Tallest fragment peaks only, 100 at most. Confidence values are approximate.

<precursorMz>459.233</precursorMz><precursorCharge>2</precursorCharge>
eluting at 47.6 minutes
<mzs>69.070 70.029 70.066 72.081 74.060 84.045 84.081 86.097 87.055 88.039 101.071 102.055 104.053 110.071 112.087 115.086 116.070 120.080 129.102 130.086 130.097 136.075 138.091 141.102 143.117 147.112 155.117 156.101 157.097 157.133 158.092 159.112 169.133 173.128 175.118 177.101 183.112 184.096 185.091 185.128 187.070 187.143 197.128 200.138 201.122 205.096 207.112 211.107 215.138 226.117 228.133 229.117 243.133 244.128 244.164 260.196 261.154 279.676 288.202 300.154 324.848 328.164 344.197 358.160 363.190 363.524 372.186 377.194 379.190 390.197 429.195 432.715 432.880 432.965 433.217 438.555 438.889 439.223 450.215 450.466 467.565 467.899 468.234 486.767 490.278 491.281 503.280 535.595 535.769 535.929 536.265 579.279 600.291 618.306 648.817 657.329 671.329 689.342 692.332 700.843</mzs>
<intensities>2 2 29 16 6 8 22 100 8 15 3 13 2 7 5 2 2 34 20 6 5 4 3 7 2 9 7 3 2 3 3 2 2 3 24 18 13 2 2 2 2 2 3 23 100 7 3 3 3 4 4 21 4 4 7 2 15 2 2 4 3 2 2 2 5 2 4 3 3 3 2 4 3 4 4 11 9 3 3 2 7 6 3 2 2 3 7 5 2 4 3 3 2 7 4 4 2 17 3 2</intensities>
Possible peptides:
- DLADLENK (confidence 0.99)
Modifications: none; Formula: C38H64N10O16; Monoisotopic mass: 916.4502 Da; Intensity explained: 49%; Protein match: Envoplakin a (evpla, A0A671YGU6); Neutral mass: 916.451 Da; Residues the ladder does not order: D1-L2
Fragment ions: [(147.112, "y1+"), (261.154, "y2+"), (390.197, "y3+"), (503.280, "y4+"), (618.306, "y5+"), (689.342, "y6+"), (229.117, "b2+"), (300.154, "b3+"), (129.102, "y1-H2O+"), (130.086, "y1-NH3+"), (244.128, "y2-NH3+"), (372.186, "y3-H2O+"), (600.291, "y5-H2O+"), (671.329, "y6-H2O+"), (211.107, "b2-H2O+"), (88.039, "a1+"), (201.122, "a2+"), (358.160, "internal-DLE"), (429.195, "internal-ADLE"), (84.045, "Imm-E-H2O"), (84.081, "Imm-K-NH3"), (86.097, "Imm-L/I"), (87.055, "Imm-N"), (102.055, "Imm-E")]

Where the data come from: The specimen is from Sparus aurata. Experimental condition: material: skin mucus; treatment: hypoxia. The enzyme used for digestion was trypsin. Measurements were performed with Q Exactive as the instrument.